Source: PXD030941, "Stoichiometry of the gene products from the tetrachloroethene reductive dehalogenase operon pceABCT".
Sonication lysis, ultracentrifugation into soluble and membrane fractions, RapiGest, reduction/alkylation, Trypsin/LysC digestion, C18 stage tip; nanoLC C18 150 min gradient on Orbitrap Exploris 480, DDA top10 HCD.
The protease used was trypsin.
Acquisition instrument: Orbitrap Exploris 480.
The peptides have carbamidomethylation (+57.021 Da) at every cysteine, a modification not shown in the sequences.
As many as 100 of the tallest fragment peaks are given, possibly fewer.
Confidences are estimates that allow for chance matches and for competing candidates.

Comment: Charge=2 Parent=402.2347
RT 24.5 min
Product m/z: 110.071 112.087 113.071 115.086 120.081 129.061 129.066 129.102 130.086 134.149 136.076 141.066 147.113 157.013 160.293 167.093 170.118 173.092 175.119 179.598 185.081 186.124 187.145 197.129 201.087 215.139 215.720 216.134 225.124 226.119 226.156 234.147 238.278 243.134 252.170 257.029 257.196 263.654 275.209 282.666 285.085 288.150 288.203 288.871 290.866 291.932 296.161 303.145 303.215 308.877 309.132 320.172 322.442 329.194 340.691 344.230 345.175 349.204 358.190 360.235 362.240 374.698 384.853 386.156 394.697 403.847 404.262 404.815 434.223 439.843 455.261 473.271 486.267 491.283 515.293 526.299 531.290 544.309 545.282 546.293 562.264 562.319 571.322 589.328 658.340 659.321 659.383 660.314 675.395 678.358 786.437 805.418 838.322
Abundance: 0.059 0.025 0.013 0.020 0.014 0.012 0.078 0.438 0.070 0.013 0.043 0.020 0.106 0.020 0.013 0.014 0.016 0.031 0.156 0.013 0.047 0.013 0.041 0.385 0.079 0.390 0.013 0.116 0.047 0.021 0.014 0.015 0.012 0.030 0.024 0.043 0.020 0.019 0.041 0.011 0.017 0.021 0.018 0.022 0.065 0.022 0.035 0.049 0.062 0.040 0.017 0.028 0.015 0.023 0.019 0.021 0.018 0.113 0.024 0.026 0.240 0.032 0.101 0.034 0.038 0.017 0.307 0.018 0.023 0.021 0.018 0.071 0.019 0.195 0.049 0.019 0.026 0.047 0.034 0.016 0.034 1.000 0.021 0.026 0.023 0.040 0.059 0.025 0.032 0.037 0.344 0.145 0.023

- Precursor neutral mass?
  It is 802.455 Da, since (m/z − 1.00728) × 2 gives that value.

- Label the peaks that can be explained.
  129.102: y1-H2O; 130.086: y1-NH3; 147.113: y1; 216.134: y2-H2O; 225.124: b2-NH3; 234.147: y2; 296.161: b3-NH3; 344.230: y3-H2O; 345.175: internal-EKS; 362.240: y3; 473.271: y4-H2O; 491.283: y4; 544.309: y5-H2O; 562.319: y5

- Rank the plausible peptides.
  QLAEKSK [99%]

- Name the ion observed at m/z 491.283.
  The peak at m/z 491.283 is the ion y4, which here means the last 4 residues (EKSK), charge 1+.

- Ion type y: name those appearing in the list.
  y1, y2, y3, y4 and y5.